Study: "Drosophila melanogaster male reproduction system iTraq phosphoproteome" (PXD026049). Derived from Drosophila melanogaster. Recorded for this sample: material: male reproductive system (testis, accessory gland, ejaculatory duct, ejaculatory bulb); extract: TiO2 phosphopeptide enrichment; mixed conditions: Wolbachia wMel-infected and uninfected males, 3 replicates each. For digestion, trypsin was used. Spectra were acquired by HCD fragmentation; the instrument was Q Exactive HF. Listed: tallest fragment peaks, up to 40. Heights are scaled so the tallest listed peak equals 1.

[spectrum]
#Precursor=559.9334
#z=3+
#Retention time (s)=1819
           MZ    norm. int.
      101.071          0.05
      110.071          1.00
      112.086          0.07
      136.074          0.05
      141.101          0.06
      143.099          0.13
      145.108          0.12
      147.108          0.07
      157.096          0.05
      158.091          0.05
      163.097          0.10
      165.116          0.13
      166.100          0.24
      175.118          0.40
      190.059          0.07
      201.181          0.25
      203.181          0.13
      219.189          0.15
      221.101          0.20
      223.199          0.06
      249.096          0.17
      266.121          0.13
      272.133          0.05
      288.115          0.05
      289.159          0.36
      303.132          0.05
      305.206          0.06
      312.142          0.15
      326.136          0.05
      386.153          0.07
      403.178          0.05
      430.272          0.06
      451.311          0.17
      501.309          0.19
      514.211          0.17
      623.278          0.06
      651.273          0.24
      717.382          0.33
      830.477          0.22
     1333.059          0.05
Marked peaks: 175.118 is y1, 430.272 is y4, 501.309 is y5, 717.382 is y7, 830.477 is y8, 158.091 is y1-NH3, 249.096 is b2-H3PO4, 386.153 is b3-H3PO4, 514.211 is b4-H3PO4, 651.273 is b5-H3PO4, 326.136 is b5-H3PO4 2+, 266.121 is int HQ, 288.115 is int SEA, 403.178 is int HHQ, 101.071 is immonium Q, 110.071 is immonium H, 112.086 is immonium R-NH3
What it could be:
  [Acetyl]-S[Phospho]HHQHVLSEAAALR, 0.99
Mods: acetylation on the N-terminus and phosphorylation on S1 | Chemical formula: C68H109N24O24P | Monoisotopic mass: 1676.7784 Da | Precursor mass error: -0.0 ppm | Matched intensity: 55% | Bonds covered: 5 of 13 | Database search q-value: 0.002 | Precursor neutral mass: 1676.778 Da